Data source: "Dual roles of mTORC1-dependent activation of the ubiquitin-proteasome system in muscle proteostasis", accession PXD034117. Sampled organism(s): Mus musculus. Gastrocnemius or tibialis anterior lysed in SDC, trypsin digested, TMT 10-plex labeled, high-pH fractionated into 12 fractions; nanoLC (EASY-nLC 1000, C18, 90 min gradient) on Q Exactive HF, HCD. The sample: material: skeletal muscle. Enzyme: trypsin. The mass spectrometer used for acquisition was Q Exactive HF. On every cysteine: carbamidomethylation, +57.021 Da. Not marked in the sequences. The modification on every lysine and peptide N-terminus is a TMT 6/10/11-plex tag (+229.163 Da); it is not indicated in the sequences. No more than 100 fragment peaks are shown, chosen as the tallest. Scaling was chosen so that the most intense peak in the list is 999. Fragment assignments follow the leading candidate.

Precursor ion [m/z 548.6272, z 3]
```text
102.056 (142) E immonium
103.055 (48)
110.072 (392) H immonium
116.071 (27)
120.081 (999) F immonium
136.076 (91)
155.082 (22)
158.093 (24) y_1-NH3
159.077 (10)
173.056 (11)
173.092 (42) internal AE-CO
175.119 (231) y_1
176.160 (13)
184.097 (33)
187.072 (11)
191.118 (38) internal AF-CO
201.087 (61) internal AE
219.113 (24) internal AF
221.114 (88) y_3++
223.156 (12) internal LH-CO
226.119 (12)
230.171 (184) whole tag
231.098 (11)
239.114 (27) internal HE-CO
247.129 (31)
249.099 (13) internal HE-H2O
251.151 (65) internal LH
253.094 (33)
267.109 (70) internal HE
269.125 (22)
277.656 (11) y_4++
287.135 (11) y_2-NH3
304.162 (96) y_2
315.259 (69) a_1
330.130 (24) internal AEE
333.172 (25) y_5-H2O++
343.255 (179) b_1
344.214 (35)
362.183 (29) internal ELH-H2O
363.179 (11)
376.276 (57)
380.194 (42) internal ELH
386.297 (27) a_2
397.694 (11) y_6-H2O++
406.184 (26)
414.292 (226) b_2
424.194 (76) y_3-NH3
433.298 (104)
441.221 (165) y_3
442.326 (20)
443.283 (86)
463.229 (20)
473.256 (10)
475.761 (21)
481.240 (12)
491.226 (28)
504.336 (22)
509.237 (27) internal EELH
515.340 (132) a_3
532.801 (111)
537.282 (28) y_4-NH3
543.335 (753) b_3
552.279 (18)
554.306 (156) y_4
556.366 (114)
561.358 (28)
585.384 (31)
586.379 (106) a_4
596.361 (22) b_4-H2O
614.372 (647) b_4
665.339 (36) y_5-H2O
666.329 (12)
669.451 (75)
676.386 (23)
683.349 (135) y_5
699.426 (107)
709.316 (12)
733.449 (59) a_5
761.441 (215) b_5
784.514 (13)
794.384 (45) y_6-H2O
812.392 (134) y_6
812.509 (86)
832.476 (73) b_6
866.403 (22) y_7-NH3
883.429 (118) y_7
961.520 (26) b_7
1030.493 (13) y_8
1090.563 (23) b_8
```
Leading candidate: LAEAFAEELHER, probability 0.99
Formula: C70[13C]4H115N18[15N]O23
Calculated monoisotopic mass: 1642.8518 Da
Precursor mass error: +4.9 ppm
Intensity explained: 81%
Cleavages seen: 11 of 11
From protein: Methionine synthase (Mtr, A6H5Y3)
Position in protein: 1121-1132
Order not fixed by the main ion series: none
Further peaks fit a co-eluting peptide: NVLLLGEDGAGK, charge 3, m/z 548.66; its peaks: 376.28 is y_1, 433.30 is y_2, 443.28 is b_2, 504.34 is y_3, 556.37 is b_3, 561.36 is y_4, 669.45 is b_4, 676.39 is y_5